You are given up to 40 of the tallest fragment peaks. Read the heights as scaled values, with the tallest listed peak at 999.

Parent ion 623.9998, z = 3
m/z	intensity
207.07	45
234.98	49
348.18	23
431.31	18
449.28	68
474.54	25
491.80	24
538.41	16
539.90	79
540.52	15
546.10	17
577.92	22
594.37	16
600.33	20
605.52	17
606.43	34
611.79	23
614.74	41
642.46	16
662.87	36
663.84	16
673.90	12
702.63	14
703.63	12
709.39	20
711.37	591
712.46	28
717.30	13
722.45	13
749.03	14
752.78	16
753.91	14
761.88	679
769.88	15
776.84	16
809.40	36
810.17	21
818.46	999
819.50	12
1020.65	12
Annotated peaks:
y9++: 491.80
y11++ +GD: 577.92
y13++ +GL: 662.87
y14++ +P: 711.37
y14+++: 474.54
y15++ +T: 761.88
y16++ +I: 818.46
b2+ +AY: 234.98
b3+ +I: 348.18
b4+ +T: 449.28
y16-H2O++: 809.40
a2+: 207.07
Peptide: AYITPGLGDAGDR(+10)LFGTK(+8)
Est. probability: 90%
Next best: none
Precursor error: +1.3 ppm; Organism: Staphylococcus aureus; Neutral mass: 1868.978 Da

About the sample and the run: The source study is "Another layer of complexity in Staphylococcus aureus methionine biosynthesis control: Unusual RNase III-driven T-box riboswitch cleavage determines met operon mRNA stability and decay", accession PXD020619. In terms of species, the sample is from Staphylococcus aureus subsp. aureus str. Newman. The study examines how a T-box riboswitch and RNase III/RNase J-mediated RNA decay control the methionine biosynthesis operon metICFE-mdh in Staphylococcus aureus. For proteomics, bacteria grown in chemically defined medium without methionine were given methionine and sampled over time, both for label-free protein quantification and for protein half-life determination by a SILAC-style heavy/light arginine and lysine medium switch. Proteolysis: trypsin. Dissociation method: CID. Fragment tolerance: 0.5 m/z.